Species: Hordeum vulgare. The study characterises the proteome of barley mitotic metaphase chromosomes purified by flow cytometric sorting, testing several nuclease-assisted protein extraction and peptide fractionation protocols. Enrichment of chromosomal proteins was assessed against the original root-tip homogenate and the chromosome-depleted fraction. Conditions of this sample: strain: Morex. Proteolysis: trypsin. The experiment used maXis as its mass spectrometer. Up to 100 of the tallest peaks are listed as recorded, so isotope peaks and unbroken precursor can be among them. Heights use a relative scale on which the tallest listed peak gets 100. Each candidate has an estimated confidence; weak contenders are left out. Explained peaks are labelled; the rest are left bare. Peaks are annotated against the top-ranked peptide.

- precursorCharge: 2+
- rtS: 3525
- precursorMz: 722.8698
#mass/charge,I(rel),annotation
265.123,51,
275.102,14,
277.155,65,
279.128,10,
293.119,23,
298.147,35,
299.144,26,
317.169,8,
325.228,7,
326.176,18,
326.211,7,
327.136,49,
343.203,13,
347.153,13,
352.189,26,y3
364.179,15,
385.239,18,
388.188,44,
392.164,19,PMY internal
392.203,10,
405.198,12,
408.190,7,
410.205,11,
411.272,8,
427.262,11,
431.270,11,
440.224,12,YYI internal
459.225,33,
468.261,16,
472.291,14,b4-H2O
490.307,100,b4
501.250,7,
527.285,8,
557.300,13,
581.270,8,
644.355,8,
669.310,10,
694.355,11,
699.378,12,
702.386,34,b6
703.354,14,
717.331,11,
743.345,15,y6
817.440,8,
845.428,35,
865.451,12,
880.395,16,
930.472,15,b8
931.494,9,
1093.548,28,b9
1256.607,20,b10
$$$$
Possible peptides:
1. TFKLPDPMYYIG (high)
Modified residues: none; Bond coverage: 5 of 11; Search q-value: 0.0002; Residues the ladder does not order: T1-L4, P5-D6, P7-M8, I11-G12